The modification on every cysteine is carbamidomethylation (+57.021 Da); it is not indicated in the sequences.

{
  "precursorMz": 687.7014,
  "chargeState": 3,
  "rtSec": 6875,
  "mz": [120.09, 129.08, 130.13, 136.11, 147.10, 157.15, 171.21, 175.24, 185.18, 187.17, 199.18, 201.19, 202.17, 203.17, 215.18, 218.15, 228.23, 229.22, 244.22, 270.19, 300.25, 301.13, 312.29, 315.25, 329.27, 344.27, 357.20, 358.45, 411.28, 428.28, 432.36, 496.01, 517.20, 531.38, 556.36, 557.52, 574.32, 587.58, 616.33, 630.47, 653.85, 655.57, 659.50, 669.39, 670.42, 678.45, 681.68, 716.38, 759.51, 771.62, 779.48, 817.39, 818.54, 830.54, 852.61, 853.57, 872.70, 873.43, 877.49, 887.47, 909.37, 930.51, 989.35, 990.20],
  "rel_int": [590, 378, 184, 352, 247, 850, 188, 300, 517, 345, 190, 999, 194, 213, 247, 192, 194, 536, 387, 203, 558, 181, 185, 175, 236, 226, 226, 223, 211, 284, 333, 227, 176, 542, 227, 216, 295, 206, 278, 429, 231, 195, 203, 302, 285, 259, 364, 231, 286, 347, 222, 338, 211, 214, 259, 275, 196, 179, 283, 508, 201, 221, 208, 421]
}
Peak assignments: 175.24 [y1], 716.38 [y6], 817.39 [y7], 930.51 [y8], 215.18 [b2], 157.15 [y1-H2O], 187.17 [a2], 681.68 [parent-H2O+++], 136.11 [Y immonium]
Plausible peptides:
1. TLVGNGYLVITITPEEGER	0.25
2. EAGVNM[+15.9949]SATLAAALDVE[+14.0157]LKK	0.05
3. E[+14.0157]AGVNM[+15.9949]SATLAAALDVELKK	0.05

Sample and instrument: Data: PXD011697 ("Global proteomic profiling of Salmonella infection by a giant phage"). Sample conditions: organism: Salmonella enterica serovar Typhimurium; material: cells; medium: M9CA medium with glucose. Protease used: trypsin. Spectra from Orbitrap Fusion Lumos. Fragment tolerance: 0.5 m/z.